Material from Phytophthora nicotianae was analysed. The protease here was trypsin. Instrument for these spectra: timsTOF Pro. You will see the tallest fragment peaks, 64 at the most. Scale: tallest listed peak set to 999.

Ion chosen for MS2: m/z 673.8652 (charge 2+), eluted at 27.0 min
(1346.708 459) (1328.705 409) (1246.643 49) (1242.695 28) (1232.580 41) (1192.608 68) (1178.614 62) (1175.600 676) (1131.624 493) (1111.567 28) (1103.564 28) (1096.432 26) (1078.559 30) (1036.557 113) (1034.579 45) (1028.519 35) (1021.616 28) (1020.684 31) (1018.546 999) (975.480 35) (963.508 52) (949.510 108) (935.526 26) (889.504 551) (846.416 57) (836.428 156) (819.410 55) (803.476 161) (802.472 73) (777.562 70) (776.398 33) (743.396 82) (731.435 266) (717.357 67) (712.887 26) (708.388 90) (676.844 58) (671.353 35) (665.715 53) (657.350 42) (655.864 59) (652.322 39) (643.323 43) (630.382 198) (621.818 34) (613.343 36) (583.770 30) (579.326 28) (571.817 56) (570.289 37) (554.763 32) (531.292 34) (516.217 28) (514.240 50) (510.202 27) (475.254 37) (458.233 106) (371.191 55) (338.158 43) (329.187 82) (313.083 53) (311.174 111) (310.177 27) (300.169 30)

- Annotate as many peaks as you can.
  y5: 630.382
y6: 731.435
y7: 802.472
y8: 889.504
y9: 1018.546
y10: 1131.624
b3: 329.187
b4: 458.233
b7: 717.357
b3-H2O: 311.174

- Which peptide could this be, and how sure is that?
  NTIESATQILEK (99%)
Probably co-isolated: VAPELQATFVDR (2+), giving y7 836.428, y8 949.510, y9 1078.559, y11 1246.643